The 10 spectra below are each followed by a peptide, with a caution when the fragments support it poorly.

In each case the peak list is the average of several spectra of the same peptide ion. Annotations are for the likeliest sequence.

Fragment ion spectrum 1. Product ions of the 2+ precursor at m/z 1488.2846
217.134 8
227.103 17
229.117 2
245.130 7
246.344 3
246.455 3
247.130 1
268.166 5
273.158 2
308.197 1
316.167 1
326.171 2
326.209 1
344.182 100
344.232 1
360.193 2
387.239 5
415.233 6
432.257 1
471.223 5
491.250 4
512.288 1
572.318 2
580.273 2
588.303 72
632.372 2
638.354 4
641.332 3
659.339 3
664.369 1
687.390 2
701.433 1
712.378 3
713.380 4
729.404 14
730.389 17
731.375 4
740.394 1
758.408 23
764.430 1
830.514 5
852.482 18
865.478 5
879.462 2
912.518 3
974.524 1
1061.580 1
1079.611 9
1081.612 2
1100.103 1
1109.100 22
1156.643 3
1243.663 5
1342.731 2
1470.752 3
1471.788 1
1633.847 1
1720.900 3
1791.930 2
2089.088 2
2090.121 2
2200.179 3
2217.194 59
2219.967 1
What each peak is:
* 432.257 = y3+
* 632.372 = y5+
* 830.514 = y7+
* 1156.643 = y10+
* 1243.663 = y11+
* 1720.900 = y15+
* 1791.930 = y16+
* 2217.194 = y20+
* 1109.100 = y20++
* 1342.731 = b13+
* 1633.847 = b15+
* 415.233 = y3-NH3+
* 2200.179 = y20-NH3+
* 1100.103 = y20-H2O++
* 268.166 = b3-CH4SO+
* 360.193 = internal-IM(+15.99)V
Best hit: AIM(+15.99)VN(+0.98)GRVVNIASYQVSPNDVVSIREK
Reliability: 0.80
Other possibilities: AIM(+15.99)VNGRVVN(+0.98)IASYQVSPNDVVSIREK, 0.10

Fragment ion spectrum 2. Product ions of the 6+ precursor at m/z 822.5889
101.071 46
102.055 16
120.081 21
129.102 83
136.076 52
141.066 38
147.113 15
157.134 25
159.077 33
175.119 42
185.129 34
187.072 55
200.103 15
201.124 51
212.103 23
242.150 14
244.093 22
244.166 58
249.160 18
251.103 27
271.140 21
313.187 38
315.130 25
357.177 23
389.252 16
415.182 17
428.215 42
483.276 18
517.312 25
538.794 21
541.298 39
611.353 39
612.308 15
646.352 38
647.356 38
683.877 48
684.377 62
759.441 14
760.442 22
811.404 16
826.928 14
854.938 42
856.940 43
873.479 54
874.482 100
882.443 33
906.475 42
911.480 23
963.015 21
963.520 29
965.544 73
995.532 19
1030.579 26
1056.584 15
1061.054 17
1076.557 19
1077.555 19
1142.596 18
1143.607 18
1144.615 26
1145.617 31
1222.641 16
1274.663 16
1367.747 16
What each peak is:
* 147.113 = y1+
* 244.166 = y2+
* 611.353 = y6+
* 965.544 = y9+
* 483.276 = y9++
* 1222.641 = y11+
* 854.938 = y17++
* 911.480 = y18++
* 1061.054 = y21++
* 187.072 = b2+
* 415.182 = b4+
* 129.102 = y1-H2O+
* 538.794 = y10-NH3++
* 159.077 = a2+
* 242.150 = internal-AAV
* 271.140 = internal-AAQ
* 357.177 = internal-VEQ
* 389.252 = internal-IFK
* 428.215 = internal-AVEQ
* 101.071 = Q immonium
* 102.055 = E immonium
* 120.081 = F immonium
* 136.076 = Y immonium
Best hit: ADIDYN(+0.98)TSEAHTTYGVIGVKVWIFKGEILGGMAAVEQPEKPAAQPK
Reliability: 0.60

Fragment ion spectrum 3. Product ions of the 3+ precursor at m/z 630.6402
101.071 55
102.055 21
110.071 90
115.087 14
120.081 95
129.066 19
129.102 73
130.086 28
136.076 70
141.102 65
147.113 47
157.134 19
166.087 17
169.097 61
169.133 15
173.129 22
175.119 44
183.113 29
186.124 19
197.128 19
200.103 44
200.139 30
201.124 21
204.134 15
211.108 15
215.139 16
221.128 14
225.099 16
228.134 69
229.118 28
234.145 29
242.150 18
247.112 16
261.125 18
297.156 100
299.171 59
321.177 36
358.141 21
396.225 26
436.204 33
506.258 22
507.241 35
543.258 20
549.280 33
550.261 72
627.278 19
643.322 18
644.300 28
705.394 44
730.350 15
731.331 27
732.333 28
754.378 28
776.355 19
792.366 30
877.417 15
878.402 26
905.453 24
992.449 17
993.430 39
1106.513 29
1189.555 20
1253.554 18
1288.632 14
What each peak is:
* 147.113 = y1+
* 234.145 = y2+
* 321.177 = y3+
* 436.204 = y4+
* 507.241 = y5+
* 644.300 = y6+
* 731.331 = y7+
* 878.402 = y8+
* 993.430 = y9+
* 1106.513 = y10+
* 1253.554 = y11+
* 627.278 = y11++
* 776.355 = y14++
* 550.261 = y15+++
* 129.066 = b2+
* 242.150 = b3+
* 129.102 = y1-H2O+
* 130.086 = y1-NH3+
* 1189.555 = y11-CH4SO+
* 1288.632 = y12-CH4SO+
* 732.333 = y13-NH3++
* 101.071 = a2+
* 297.156 = internal-PAQ
* 299.171 = internal-AQV
* 396.225 = internal-PAQV
* 543.258 = internal-PAQVM(+15.99)
* 110.071 = H immonium
* 120.081 = F immonium
Best hit: AGLPAQVM(+15.99)IDFSHAN(+0.98)SSK
Reliability: 0.99

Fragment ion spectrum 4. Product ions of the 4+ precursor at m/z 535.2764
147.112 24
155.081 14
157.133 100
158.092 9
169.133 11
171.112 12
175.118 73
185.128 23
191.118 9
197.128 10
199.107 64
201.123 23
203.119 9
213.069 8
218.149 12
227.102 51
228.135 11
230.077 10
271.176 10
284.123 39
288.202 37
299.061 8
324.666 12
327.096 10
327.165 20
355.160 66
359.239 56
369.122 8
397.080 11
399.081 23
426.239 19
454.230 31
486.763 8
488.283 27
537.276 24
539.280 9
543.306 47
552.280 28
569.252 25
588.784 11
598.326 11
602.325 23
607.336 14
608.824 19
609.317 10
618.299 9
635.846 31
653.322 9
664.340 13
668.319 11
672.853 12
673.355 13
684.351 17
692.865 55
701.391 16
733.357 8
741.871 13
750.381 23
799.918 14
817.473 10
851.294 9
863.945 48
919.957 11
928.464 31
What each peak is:
* 175.118 = y1+
* 288.202 = y2+
* 359.239 = y3+
* 488.283 = y4+
* 602.325 = y5+
* 701.391 = y6+
* 486.763 = y8++
* 543.306 = y9++
* 607.336 = y10++
* 635.846 = y11++
* 185.128 = b2+
* 539.280 = b6+
* 158.092 = y1-NH3+
* 271.176 = y2-NH3+
* 598.326 = y10-H2O++
* 741.871 = y13-H2O++
* 919.957 = y17-H2O++
* 653.322 = b13-NH3++
* 157.133 = a2+
* 228.135 = internal-GAV
* 284.123 = internal-PEG
* 355.160 = internal-PEGA
* 454.230 = internal-PEGAV
* 569.252 = internal-PEGAVD
Best hit: AIPEGAVDN(+0.98)GQLRDVNEAIR
Reliability: 0.99

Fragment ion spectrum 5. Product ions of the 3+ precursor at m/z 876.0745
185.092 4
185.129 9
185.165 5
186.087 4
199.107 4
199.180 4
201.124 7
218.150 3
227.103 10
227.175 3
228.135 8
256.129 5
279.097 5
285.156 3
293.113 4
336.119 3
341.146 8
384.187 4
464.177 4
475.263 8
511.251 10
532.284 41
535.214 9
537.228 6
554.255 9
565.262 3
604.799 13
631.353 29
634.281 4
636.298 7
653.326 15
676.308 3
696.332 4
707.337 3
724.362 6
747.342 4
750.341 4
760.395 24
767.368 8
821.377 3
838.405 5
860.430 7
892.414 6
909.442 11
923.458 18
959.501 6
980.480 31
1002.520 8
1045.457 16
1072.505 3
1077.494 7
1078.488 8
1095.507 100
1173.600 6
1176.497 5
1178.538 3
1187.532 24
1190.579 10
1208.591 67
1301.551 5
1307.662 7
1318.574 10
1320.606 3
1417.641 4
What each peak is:
* 475.263 = y5+
* 532.284 = y6+
* 631.353 = y7+
* 760.395 = y8+
* 923.458 = y9+
* 980.480 = y10+
* 1095.507 = y11+
* 1208.591 = y12+
* 604.799 = y12++
* 1307.662 = y13+
* 1072.505 = y21++
* 554.255 = b6+
* 653.326 = b7+
* 724.362 = b8+
* 1077.494 = y11-H2O+
* 1078.488 = y11-NH3+
* 1190.579 = y12-H2O+
* 537.228 = b6-NH3+
* 636.298 = b7-NH3+
* 707.337 = b8-NH3+
* 821.377 = b9-H2O+
* 892.414 = b10-H2O+
* 1301.551 = b13-H2O+
* 186.087 = internal-NA
* 199.107 = internal-PE-CO
* 227.103 = internal-PE
* 279.097 = internal-YD
* 285.156 = internal-NAV
* 293.113 = internal-YE
* 336.119 = internal-N(+0.98)GY
* 341.146 = internal-PEN
* 511.251 = internal-PENAV
Best hit: AAPENAVAN(+0.98)AYDMVIN(+0.98)GYEVGGGSVR
Reliability: 0.99

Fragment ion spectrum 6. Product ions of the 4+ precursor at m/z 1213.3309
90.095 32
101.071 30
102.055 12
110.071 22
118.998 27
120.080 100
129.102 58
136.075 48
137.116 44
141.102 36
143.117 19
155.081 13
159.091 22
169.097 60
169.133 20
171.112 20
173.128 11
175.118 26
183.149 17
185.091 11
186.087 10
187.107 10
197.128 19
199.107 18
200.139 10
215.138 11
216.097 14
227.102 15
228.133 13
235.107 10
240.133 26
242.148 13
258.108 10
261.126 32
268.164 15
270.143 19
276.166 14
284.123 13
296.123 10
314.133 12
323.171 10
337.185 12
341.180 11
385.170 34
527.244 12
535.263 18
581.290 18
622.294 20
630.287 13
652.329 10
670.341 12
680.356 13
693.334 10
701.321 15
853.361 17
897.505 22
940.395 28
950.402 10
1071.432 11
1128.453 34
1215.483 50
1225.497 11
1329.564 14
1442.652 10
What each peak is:
* 175.118 = y1+
* 276.166 = y2+
* 535.263 = y4+
* 622.294 = y5+
* 693.334 = y6+
* 853.361 = y7+
* 940.395 = y8+
* 1071.432 = y9+
* 1128.453 = y10+
* 1215.483 = y11+
* 200.139 = b2+
* 897.505 = b9+
* 197.128 = b4-NH3++
* 680.356 = b7-NH3+
* 240.133 = internal-PAA
* 341.180 = internal-PAAT
* 527.244 = internal-PAATAD
* 101.071 = Q immonium
* 102.055 = E immonium
Best hit: AKPLAESSIP(+15.99)SEALTAVSEALPAATADDDDSQQLLLSGMSC(+57.02)ASC(+57.02)VTR
Reliability: 0.35
Other possibilities: AKPLAESSIPSEALTAVSEALP(+15.99)AATADDDDSQQLLLSGMSC(+57.02)ASC(+57.02)VTR, 0.35; AKPLAESSIPSEALTAVSEALPAATADDDDSQQLLLSGM(+15.99)SC(+57.02)ASC(+57.02)VTR, 0.20

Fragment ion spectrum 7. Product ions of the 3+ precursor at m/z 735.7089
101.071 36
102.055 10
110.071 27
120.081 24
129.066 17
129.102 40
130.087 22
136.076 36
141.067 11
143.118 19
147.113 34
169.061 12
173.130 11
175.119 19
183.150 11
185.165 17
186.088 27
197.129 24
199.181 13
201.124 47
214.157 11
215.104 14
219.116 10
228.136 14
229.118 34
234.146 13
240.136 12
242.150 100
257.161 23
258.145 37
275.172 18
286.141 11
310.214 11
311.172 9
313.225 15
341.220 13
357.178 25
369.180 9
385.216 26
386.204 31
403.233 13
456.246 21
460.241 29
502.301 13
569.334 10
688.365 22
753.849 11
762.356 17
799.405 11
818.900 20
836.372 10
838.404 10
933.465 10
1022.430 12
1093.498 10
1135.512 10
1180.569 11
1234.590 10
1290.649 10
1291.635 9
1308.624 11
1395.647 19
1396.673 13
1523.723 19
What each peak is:
* 147.113 = y1+
* 275.172 = y2+
* 403.233 = y3+
* 502.301 = y4+
* 838.404 = y7+
* 1180.569 = y10+
* 1308.624 = y12+
* 1395.647 = y13+
* 1523.723 = y15+
* 762.356 = y15++
* 818.900 = y16++
* 129.066 = b2+
* 242.150 = b3+
* 341.220 = b4+
* 456.246 = b5+
* 569.334 = b6+
* 129.102 = y1-H2O+
* 130.087 = y1-NH3+
* 257.161 = y2-H2O+
* 258.145 = y2-NH3+
* 385.216 = y3-H2O+
* 386.204 = y3-NH3+
* 460.241 = y8-H2O++
* 753.849 = y15-NH3++
* 101.071 = a2+
* 214.157 = a3+
* 313.225 = a4+
* 186.088 = internal-QG
* 201.124 = internal-DI-CO
* 215.104 = internal-VD
* 228.136 = internal-VQ
* 229.118 = internal-DI
* 102.055 = E immonium
* 1396.673 = y13+ 13C
Best hit: AGLVDILGASGAENVQGEVQQK plus a sodium ion in place of a proton (+21.982 Da), site not determined
Reliability: 0.99

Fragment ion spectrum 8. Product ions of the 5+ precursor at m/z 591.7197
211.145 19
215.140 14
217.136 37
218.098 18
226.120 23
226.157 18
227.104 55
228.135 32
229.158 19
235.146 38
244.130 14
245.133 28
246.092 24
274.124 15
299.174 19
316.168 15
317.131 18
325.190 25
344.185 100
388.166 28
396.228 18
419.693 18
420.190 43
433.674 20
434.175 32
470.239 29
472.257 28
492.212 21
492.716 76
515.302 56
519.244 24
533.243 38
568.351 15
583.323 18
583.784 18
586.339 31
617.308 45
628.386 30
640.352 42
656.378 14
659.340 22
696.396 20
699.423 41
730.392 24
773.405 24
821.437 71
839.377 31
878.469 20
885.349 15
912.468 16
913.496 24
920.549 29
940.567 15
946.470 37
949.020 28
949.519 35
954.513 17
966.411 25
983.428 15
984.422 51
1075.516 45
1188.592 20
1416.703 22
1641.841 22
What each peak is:
* 470.239 = y4+
* 617.308 = y5+
* 730.392 = y6+
* 244.130 = y6+++
* 946.470 = y8+
* 316.168 = y8+++
* 1075.516 = y9+
* 1188.592 = y10+
* 1416.703 = y12+
* 1641.841 = y14+
* 821.437 = y14++
* 913.496 = y16++
* 949.020 = y17++
* 515.302 = b5+
* 628.386 = b6+
* 699.423 = b7+
* 274.124 = internal-MAA
* 696.396 = internal-PKDLIE
* 949.519 = y17++ 13C
Best hit: AKAPFIALN(+0.98)MAAIPKDLIESELFGHEK
Reliability: 0.99

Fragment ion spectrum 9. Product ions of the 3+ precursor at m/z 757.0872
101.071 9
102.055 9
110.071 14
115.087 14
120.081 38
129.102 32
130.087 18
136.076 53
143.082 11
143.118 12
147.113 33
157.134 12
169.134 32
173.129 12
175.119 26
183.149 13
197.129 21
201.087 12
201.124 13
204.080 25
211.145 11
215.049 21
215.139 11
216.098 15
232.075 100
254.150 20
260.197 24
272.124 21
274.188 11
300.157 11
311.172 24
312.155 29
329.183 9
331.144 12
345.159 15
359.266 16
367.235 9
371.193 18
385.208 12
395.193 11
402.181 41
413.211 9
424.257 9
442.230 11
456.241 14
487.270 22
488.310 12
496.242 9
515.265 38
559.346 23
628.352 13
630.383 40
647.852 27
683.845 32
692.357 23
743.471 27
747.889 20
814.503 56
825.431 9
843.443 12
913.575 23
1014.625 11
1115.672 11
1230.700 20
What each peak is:
* 147.113 = y1+
* 260.197 = y2+
* 359.266 = y3+
* 488.310 = y4+
* 559.346 = y5+
* 630.383 = y6+
* 743.471 = y7+
* 814.503 = y8+
* 913.575 = y9+
* 1014.625 = y10+
* 1115.672 = y11+
* 1230.700 = y12+
* 232.075 = b2+
* 345.159 = b3+
* 402.181 = b4+
* 515.265 = b5+
* 628.352 = b6+
* 843.443 = b8+
* 129.102 = y1-H2O+
* 130.087 = y1-NH3+
* 825.431 = b8-H2O+
* 204.080 = a2+
* 487.270 = a5+
* 115.087 = internal-AA-CO
* 143.082 = internal-AA
* 169.134 = internal-PV-CO
* 173.129 = internal-TV-CO
* 197.129 = internal-PV
* 201.087 = internal-AE
* 201.124 = internal-TV
* 215.139 = internal-IT
* 216.098 = internal-TN
* 272.124 = internal-AAE
* 300.157 = internal-AEV
* 311.172 = internal-NPV
* 312.155 = internal-PVN(+0.98)
* 329.183 = internal-ITN
* 331.144 = internal-C(+57.02)IG
* 371.193 = internal-AAEV
* 385.208 = internal-IAAE
* 102.055 = E immonium
Best hit: AC(+57.02)IGIITNPVN(+0.98)TTVAIAAEVLK
Reliability: 0.99

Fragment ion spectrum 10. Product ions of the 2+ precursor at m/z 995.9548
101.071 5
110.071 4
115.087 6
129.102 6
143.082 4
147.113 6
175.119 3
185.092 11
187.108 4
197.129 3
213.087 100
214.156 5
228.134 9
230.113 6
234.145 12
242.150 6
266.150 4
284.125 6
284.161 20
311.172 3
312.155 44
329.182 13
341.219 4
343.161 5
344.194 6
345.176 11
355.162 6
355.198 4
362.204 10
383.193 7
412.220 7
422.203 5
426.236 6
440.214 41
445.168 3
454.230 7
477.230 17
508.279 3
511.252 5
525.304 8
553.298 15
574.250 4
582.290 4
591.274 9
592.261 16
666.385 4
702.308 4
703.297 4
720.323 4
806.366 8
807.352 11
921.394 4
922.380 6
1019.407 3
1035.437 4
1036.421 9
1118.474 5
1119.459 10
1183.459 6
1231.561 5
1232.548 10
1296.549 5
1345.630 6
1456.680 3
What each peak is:
* 147.113 = y1+
* 234.145 = y2+
* 362.204 = y3+
* 477.230 = y4+
* 592.261 = y5+
* 720.323 = y6+
* 807.352 = y7+
* 922.380 = y8+
* 1036.421 = y9+
* 1183.459 = y10+
* 1296.549 = y11+
* 143.082 = b2+
* 355.162 = b4+
* 454.230 = b5+
* 582.290 = b6+
* 129.102 = y1-H2O+
* 344.194 = y3-H2O+
* 345.176 = y3-NH3+
* 574.250 = y5-H2O+
* 702.308 = y6-H2O+
* 703.297 = y6-NH3+
* 1019.407 = y9-NH3+
* 1119.459 = y10-CH4SO+
* 1232.548 = y11-CH4SO+
* 1345.630 = y12-CH4SO+
* 115.087 = a2+
* 426.236 = a5+
* 284.125 = internal-APD
* 312.155 = internal-PDV
* 341.219 = internal-VQL
* 343.161 = internal-DVQ
* 383.193 = internal-APDV
* 440.214 = internal-PDVQ
* 445.168 = internal-NDSQ
* 553.298 = internal-PDVQL
* 666.385 = internal-PDVQLL
* 101.071 = Q immonium
Best hit: AAPDVQLLM(+15.99)NDSQN(+0.98)DQSK
Reliability: 0.95

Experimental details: The sample under study is from Escherichia coli. MS2 fragmentation method: HCD.